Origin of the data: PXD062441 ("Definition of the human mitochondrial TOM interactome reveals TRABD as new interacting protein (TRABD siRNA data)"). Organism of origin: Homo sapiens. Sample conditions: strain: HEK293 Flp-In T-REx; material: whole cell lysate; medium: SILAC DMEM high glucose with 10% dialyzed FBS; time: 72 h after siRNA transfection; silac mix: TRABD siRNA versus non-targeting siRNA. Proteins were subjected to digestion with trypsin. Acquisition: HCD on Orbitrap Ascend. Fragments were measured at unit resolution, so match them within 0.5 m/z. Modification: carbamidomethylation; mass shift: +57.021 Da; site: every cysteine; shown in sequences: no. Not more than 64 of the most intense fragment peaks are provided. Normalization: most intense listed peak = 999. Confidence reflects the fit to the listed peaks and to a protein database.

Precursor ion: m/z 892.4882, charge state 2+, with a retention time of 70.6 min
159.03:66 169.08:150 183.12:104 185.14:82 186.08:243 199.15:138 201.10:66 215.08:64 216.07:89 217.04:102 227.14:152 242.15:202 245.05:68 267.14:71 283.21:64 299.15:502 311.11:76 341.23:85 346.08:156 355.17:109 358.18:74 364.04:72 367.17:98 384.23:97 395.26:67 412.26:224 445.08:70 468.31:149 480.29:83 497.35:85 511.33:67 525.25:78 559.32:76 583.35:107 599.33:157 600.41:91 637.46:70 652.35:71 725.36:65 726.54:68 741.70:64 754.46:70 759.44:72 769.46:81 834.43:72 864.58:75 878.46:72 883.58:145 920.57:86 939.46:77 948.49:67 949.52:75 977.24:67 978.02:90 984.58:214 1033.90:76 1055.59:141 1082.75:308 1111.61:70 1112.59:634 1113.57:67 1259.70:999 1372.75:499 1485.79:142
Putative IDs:
  GQLLIFGATNWDLIGR[Label:13C(6)15N(4)] (confidence 0.99)
Elemental formula: C76[13C]6H128N18[15N]4O22; Calculated monoisotopic mass: 1782.9656 Da; Mass error: -2.1 ppm; Bonds covered: 13 of 15; Stretches of unproven order: G1-Q2, T9-N10
Fragment matches: y11+ = 1259.70, y10+ = 1112.59, b3+ = 299.15, y12+ = 1372.75, b2+ = 186.08, b4+ = 412.26, y8+ = 984.58, y2+ = 242.15, b2-NH3+ = 169.08, y4+ = 468.31, y13+ = 1485.79, y9+ = 1055.59, y3+ = 355.17, y5+ = 583.35, a4+ = 384.23, a5+ = 497.35, y1+ = 185.14, y6+ = 769.46, b5+ = 525.25, b4-NH3+ = 395.26, y10+ iso1 = 1113.57, immonium W = 159.03